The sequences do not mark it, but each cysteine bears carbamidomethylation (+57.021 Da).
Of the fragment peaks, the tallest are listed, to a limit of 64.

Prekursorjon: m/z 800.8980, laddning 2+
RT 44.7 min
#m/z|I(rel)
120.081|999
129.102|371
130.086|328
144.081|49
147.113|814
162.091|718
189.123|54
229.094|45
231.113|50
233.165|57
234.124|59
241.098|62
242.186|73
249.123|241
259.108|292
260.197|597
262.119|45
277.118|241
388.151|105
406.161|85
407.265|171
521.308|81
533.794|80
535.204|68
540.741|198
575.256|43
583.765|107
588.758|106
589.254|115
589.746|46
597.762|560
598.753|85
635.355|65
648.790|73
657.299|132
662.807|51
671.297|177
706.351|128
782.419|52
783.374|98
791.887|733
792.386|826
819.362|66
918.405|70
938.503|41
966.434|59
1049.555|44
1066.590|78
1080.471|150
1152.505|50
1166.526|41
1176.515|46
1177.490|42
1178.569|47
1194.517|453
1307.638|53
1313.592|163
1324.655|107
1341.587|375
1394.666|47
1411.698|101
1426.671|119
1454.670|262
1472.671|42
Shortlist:
* [Acetyl]-FSEEQRFNNFLK [90%]
Modifications: acetylation on the N-terminus
Chemical formula: C73H105N19O22
Mass error: +8.3 ppm
Intensity explained: 89%
Bonds covered: 10 of 11
Protein: X-ray repair cross-complementing protein 5 (XRCC5, P13010)
Protein positions: 649-660
Species: Homo sapiens
Neutral mass: 1599.781 Da
Residues whose order the peaks leave open: Q5-R6
Fragment assignments: 147.113: y1+, 260.197: y2+, 407.265: y3+, 521.308: y4+, 635.355: y5+, 782.419: y6+, 533.794: y8++, 1324.655: y10+, 1411.698: y11+, 706.351: y11++, 277.118: b2+, 406.161: b3+, 535.204: b4+, 819.362: b6+, 966.434: b7+, 1080.471: b8+, 540.741: b8++, 1194.517: b9+, 597.762: b9++, 1341.587: b10+, 671.297: b10++, 1454.670: b11+, 129.102: y1-H2O+, 130.086: y1-NH3+, 242.186: y2-H2O+, 1049.555: y8-NH3+, 1307.638: y10-NH3+, 1394.666: y11-NH3+, 259.108: b2-H2O+, 388.151: b3-H2O+, 1176.515: b9-H2O+, 1177.490: b9-NH3+, 588.758: b9-H2O++, 589.254: b9-NH3++, 162.091: a1+, 249.123: a2+, 1166.526: a9+, 1313.592: a10+, 1426.671: a11+, 791.887: p-H2O++, 229.094: internal NN, 234.124: internal FN-CO, 262.119: internal FN, 120.081: imm(F), 792.386: p-H2O++ 13C

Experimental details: The sample analysed here came from Homo sapiens. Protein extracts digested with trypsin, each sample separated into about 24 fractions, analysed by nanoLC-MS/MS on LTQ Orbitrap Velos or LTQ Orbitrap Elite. Proteins were subjected to digestion with trypsin. Precursor fragmentation: HCD.